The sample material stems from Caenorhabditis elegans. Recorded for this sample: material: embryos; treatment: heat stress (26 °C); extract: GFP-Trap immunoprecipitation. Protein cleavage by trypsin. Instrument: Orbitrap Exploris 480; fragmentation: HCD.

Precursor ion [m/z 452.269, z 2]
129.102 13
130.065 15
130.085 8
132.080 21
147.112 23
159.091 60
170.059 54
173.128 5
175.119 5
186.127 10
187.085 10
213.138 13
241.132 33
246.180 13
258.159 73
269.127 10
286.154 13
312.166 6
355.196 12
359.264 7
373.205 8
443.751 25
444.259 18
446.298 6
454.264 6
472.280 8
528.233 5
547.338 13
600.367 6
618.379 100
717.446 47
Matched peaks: 147.112 (y1 +K) | 246.180 (y2 +V) | 359.264 (y3 +L) | 446.298 (y4 +S) | 547.338 (y5 +T) | 618.379 (y6 +A) | 717.446 (y7 +V) | 286.154 (b2 +WV) | 129.102 (y1-18) | 130.085 (y1-17) | 600.367 (y6-18) | 258.159 (a2) | 443.751 (parent-17^2) | 373.205 (internal-ATSL) | 159.091 (W immonium)
Best candidate: WVATSLVK, 0.99
Modifications: none | Elemental formula: C43H70N10O11 | Calculated monoisotopic mass: 902.5226 Da | Matched intensity: 64% | Bond coverage: 7 of 7 | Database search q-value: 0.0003 | Protein match: Probable S-adenosylmethionine synthase 1 (sams-1, O17680) | Position in protein: 287-294 | Protein's organism: Caenorhabditis elegans | Precursor neutral mass: 902.523 Da | Order taken from the database: none